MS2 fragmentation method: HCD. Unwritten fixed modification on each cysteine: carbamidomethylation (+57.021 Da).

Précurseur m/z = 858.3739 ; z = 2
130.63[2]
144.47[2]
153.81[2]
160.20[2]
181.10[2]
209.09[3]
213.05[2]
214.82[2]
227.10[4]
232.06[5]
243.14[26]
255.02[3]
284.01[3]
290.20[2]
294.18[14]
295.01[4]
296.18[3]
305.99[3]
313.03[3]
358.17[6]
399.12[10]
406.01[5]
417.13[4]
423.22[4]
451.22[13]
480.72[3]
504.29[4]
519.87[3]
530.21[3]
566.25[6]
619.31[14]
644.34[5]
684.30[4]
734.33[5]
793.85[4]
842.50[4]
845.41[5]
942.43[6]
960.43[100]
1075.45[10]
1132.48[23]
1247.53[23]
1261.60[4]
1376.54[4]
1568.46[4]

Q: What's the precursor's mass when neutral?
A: Taking the proton mass 1.00728 off the m/z and then multiplying by 2 gives 1714.733 Da.

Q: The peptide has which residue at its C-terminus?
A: D, aspartate.

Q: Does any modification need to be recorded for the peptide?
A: Modifications to report: none.

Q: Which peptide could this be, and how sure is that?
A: EPLEDGDPEDDRTLD
Assignment confidence: high

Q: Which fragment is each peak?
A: b2-H2O = 209.09, b2 = 227.10, internal LE = 243.14, internal LED = 358.17, internal EDGD = 417.13, b4-H2O = 451.22, y8++ = 480.72, y4 = 504.29, b5-H2O = 566.25, y5 = 619.31, y6 = 734.33, y14++ = 793.85, y8-H2O = 942.43, y8 = 960.43, y9 = 1075.45, y10 = 1132.48, y11 = 1247.53, y12 = 1376.54

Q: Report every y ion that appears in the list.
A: y4, y5, y6, y8, y9, y10, y11, y12 and y14.

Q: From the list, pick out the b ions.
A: b2.

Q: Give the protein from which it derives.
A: Periodic tryptophan protein 1 homolog (PWP1, Q13610), residues 74 to 88.